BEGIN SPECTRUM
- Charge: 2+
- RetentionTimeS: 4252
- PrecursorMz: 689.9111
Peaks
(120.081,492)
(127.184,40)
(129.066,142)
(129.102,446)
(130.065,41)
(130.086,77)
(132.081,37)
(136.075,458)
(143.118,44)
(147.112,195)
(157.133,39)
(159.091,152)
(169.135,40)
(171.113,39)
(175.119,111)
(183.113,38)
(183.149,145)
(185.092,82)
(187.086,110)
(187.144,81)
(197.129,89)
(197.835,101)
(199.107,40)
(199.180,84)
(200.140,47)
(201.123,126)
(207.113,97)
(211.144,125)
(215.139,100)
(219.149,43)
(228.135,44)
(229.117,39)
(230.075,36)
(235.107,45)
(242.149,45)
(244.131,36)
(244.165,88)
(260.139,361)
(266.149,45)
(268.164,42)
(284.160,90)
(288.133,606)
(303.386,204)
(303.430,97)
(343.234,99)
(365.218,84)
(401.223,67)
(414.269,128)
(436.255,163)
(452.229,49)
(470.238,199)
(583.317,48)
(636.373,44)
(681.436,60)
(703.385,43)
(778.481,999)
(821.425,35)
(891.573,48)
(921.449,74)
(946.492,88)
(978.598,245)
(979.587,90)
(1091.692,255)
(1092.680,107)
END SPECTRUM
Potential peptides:
- TWLSLPPAVAPVK [99%]
Mods: none | Organism: Stylophora pistillata | Order taken from the database: T1-W2, P7-V9, P11-V12
Marked peaks: 778.48: y8, 288.13: b2, 129.10: y1-H2O, 260.14: a2, 1091.69: y11, 978.60: y10, 470.24: b4-H2O, 147.11: y1, 436.26: int(PPAVA), 159.09: imm. W, 183.15: int(LP-CO), 414.27: y4, 201.12: int(LS), 211.14: int(LP), 343.23: y3, 197.13: int(PV), 365.22: int(PPAV), 130.09: y1-NH3, 401.22: b3, 681.44: y7, 583.32: b5-H2O, 891.57: y9, 242.15: int(AVA), 266.15: int(PPA), 143.12: int(AV-CO), 268.16: int(PAV), 169.14: int(PV-CO), 171.11: int(AV), 183.11: int(LS-H2O)

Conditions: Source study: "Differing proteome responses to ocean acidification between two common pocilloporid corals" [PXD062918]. The sample analysed here came from Stylophora pistillata. Tissue lysed in 5% SDS buffer with grinding and sonication, reduced (DTT), alkylated (IAA), ethanol-precipitated, digested with trypsin, C18 SPE desalted; label-free LC-MS/MS on Q Exactive HF (P. damicornis) and Orbitrap Fusion Lumos. Conditions of this sample: material: whole body tissue; treatment: seawater pCO2 ~480 ppm (control); time: 62 days; medium: seawater at 28 C; method: Q Exactive HF, label-free. The enzyme used for digestion was trypsin. Ions fragmented via HCD.